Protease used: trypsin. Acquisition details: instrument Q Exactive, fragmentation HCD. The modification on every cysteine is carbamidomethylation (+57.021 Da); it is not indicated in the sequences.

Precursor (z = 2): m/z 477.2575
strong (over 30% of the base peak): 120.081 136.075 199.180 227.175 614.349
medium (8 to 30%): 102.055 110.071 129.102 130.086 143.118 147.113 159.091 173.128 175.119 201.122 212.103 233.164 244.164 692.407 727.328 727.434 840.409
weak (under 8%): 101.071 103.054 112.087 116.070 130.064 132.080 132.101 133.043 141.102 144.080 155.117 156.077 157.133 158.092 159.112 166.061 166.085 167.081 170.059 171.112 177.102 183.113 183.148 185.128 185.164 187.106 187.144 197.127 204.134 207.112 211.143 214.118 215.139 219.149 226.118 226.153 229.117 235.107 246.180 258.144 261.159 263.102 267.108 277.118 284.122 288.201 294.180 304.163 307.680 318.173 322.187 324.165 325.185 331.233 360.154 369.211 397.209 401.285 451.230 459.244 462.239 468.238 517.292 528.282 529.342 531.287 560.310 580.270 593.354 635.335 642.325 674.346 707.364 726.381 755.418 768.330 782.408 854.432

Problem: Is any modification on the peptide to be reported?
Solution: Yes, this peptide carries deamidation on Q4.

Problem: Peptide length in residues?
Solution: Number of residues: 7.

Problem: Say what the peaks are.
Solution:
175.119: y1 +R
322.187: y2 +F
451.230: y3 +E
580.270: y4 +Q[+0.9840]
727.328: y5 +F
840.409: y6 +L
227.175: b2 +IL
158.092: y1-17
199.180: a2
102.055: imm. E
112.087: imm. R-17
120.081: imm. F

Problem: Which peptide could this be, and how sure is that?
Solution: ILFQ[+0.9840]EFR
Conf.: 99%
Lower-ranked matches: none

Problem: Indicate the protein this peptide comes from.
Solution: Myosin-14 (MYH14, Q7Z406), residues 736 to 742.

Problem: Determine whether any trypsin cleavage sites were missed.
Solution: No.